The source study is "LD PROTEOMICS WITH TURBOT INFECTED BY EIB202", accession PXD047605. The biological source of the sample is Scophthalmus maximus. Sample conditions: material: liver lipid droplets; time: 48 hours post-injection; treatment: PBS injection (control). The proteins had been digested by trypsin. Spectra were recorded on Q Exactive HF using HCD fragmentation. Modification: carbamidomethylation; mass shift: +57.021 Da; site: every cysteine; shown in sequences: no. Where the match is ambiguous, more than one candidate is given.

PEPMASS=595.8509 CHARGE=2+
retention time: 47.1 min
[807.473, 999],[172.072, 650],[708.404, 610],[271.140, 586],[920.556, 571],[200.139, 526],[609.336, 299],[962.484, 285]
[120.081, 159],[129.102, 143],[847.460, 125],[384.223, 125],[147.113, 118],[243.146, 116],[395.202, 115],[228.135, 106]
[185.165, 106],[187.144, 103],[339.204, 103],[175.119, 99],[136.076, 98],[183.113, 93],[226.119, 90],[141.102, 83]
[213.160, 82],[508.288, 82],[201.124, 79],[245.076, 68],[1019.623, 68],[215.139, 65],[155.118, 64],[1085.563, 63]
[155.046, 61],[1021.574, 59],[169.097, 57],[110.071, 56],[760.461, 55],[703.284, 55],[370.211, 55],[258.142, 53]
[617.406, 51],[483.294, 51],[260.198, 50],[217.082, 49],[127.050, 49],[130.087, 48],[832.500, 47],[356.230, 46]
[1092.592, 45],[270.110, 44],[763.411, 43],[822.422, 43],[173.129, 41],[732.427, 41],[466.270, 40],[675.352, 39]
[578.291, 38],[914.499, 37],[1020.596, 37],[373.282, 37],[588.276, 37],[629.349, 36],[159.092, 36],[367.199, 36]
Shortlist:
#1 GNVIVVTLGYR | 0.99
Molecular formula: C54H91N15O15; Theoretical neutral mass: 1189.6819 Da; Share of listed intensity explained: 63%; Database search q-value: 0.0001; Neutral mass: 1189.687 Da; Stretches of unproven order: G1-N2, G9-Y10
Interpreted peaks:
m/z 175.119: y(1)
m/z 395.202: y(3)
m/z 508.288: y(4)
m/z 609.336: y(5)
m/z 708.404: y(6)
m/z 807.473: y(7)
m/z 920.556: y(8)
m/z 1019.623: y(9)
m/z 172.072: b(2)
m/z 271.140: b(3)
m/z 384.223: b(4)
m/z 483.294: b(5)
m/z 155.046: b(2)-NH3
m/z 367.199: b(4)-NH3
m/z 466.270: b(5)-NH3
m/z 243.146: a(3)
m/z 356.230: a(4)
m/z 173.129: internal VT-CO
m/z 183.113: internal VT-H2O
m/z 185.165: internal VI-CO
m/z 187.144: internal TL-CO
m/z 201.124: internal VT
m/z 213.160: internal VI
m/z 215.139: internal TL
m/z 136.076: imm(Y)